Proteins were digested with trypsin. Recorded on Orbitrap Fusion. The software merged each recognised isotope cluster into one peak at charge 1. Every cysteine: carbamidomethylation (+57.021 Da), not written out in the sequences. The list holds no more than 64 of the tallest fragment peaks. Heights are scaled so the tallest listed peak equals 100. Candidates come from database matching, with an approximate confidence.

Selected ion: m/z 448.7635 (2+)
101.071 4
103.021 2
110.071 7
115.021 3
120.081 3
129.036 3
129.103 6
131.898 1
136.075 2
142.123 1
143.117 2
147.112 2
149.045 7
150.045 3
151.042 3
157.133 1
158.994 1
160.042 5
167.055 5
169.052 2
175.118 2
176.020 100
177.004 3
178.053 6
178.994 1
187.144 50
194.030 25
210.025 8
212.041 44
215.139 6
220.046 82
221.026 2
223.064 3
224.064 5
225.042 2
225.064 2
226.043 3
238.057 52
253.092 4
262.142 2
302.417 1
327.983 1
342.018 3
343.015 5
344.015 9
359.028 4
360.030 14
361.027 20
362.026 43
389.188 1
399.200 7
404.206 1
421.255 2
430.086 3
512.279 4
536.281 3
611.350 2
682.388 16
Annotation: 147.112 -> y1 | 262.142 -> y2 | 399.200 -> y3 | 512.279 -> y4 | 611.350 -> y5 | 682.388 -> y6 | 215.139 -> b2 | 129.103 -> y1-H2O | 187.144 -> a2 | 110.071 -> imm. H
Assignment: TIAVLHDK - high, 99%
Chemical formula: C40H69N11O12 | Theoretical neutral mass: 895.5127 Da | Error: -0.3 ppm | Bond coverage: 6 of 7 | Measured neutral mass: 895.512 Da | Order taken from the database: T1-I2